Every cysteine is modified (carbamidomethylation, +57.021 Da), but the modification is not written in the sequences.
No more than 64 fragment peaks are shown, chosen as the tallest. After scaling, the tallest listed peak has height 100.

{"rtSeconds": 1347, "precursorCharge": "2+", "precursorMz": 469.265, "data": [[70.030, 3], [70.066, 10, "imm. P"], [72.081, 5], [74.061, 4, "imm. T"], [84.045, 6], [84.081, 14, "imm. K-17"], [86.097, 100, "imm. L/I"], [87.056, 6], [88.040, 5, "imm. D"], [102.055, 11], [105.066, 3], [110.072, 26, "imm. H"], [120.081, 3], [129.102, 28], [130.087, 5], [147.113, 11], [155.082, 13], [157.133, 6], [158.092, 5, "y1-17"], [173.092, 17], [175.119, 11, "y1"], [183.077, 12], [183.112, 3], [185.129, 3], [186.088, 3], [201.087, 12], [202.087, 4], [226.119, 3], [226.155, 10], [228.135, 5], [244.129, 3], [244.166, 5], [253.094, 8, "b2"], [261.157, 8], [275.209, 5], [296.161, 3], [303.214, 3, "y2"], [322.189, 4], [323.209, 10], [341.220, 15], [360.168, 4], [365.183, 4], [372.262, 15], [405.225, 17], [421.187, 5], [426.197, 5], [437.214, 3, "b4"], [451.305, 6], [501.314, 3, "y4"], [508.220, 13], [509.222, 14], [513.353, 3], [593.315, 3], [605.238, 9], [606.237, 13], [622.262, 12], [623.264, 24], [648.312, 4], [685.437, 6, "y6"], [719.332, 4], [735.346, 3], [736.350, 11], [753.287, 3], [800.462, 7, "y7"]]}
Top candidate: HDLAPTKR
Match probability: 99%
Mods: none | Monoisotopic mass: 936.5141 Da | Share of listed intensity explained: 34% | Backbone bonds with an ion: 5 of 7 | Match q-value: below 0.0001 | Source protein: Leukocyte receptor cluster member 8 (LENG8, Q96PV6) | Position in protein: 483-490 | Observed mass: 936.515 Da

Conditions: Material from Homo sapiens was analysed. Digestion protease: trypsin. Data were collected with HCD fragmentation on Q Exactive HF.